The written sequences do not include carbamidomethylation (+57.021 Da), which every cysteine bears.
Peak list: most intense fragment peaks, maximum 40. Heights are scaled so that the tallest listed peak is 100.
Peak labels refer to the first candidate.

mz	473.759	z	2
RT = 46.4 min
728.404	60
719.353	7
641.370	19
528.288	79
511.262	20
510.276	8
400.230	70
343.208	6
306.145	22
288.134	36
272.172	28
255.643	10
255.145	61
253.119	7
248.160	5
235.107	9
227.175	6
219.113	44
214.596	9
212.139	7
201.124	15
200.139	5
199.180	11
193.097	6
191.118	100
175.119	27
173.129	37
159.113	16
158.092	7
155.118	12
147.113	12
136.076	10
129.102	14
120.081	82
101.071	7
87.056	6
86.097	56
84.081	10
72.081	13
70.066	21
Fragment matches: y1 175.12; y2 272.17; y3 343.21; y4 400.23; y5 528.29; y6 641.37; y7 728.40; b2 219.11; b3 306.15; y1-NH3 158.09; y2-NH3 255.15; y5-NH3 511.26; b3-H2O 288.13; a2 191.12; int SI-CO 173.13; int SI 201.12; int FS 235.11; Imm-P 70.07; Imm-L/I 86.10; Imm-Q 101.07; Imm-F 120.08
Assignment: AFSIQGAPR
Confidence: high
Modifications: none
Cleavages seen: 7 of 8
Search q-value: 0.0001
Source protein: BAR domain-containing protein (Amph, Q8BXH2)
Protein's organism: Mus musculus
Neutral mass: 945.503 Da
Stretches of unproven order: A1-F2

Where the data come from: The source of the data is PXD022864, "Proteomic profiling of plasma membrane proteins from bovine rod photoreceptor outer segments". Species in the dataset: Bos taurus and Mus musculus. Sample conditions: material: retina serial section; section number: 6. Digestion protease: trypsin. Note that the data were acquired on Q Exactive HF with HCD fragmentation.